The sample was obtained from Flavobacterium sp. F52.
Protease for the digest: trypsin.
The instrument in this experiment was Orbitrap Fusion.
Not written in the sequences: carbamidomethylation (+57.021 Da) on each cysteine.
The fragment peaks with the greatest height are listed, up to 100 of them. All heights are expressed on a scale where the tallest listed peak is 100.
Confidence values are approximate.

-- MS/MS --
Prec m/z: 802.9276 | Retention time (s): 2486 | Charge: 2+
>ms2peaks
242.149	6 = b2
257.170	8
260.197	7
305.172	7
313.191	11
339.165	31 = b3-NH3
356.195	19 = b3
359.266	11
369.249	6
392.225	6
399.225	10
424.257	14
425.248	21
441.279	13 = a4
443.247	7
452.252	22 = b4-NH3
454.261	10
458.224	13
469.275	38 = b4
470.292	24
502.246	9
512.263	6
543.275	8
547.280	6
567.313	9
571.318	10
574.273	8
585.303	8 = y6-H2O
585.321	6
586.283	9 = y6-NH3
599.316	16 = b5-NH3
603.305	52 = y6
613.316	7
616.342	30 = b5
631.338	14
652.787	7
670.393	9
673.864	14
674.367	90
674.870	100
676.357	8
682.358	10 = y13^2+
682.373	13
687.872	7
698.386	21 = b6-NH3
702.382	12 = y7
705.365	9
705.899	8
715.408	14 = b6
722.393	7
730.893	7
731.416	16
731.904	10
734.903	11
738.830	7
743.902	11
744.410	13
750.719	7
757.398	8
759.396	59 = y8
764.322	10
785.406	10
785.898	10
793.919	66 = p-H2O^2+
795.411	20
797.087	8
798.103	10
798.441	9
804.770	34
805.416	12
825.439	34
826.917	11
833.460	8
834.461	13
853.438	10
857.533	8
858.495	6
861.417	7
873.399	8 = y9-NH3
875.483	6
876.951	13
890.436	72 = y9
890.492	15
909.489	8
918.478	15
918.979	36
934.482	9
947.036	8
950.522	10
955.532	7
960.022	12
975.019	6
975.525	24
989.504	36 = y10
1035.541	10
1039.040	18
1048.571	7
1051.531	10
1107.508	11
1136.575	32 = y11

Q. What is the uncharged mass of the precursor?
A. The value is 1603.841 Da, the product of (m/z − 1.00728) and 2.

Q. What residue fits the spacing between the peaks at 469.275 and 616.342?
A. The distance between the peaks is 147.067, which fits the residue mass of phenylalanine (F), 147.068.

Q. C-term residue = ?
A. Lysine (K)

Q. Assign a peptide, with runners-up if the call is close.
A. QLNLFVMGVGNVGEK, 99%

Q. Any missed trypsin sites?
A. No missed cleavages.

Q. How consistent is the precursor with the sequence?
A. The error is +0.9 ppm, given a calculated m/z of 802.9269.

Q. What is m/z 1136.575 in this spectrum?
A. The ion observed at m/z 1136.575 is y11. It represents the last 11 residues (FVMGVGNVGEK), charge 1+.